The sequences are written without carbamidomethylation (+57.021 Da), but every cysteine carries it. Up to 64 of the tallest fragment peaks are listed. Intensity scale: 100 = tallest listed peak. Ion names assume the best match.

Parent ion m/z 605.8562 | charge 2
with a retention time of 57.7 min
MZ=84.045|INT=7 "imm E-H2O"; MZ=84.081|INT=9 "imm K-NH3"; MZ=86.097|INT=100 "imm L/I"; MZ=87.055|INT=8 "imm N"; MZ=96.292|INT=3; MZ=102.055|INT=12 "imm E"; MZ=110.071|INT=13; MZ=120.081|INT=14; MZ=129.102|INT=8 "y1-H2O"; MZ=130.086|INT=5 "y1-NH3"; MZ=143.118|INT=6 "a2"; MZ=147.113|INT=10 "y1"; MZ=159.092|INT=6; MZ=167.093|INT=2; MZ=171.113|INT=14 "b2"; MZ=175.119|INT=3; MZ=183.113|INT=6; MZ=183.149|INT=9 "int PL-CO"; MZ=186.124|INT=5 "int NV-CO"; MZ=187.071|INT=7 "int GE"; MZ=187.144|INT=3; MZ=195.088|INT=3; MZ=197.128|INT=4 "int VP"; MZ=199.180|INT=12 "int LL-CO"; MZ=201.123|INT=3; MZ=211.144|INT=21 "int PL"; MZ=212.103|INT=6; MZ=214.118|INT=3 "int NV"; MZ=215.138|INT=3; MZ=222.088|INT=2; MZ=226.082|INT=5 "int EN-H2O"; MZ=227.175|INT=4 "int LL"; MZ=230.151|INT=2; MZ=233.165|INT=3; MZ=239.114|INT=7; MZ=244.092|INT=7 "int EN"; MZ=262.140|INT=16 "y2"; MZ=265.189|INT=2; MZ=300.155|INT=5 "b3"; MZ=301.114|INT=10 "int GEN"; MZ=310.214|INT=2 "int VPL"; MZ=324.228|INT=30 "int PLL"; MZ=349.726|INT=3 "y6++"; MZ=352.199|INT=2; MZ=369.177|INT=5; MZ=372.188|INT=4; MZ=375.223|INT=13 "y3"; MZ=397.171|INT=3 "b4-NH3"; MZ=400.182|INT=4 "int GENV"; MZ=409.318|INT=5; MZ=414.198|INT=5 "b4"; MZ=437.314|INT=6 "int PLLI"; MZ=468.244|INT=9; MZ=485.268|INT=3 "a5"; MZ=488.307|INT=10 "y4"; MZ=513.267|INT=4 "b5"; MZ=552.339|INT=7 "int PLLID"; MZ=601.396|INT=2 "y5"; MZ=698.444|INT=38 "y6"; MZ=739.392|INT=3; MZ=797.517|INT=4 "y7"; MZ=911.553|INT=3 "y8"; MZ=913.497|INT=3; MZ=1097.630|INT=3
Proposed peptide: LGENVPLLIDK 99%
Theoretical neutral mass: 1209.6969 Da
Backbone bonds with an ion: 9 of 10
Source protein: Uncharacterized protein YibT (yibT, P0C265)
Species: Escherichia coli
Precursor neutral mass: 1209.698 Da
Order taken from the database: L1-G2

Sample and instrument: Taxonomy: Escherichia coli. The protease here was trypsin. Fragmentation by HCD; spectra measured on Q Exactive.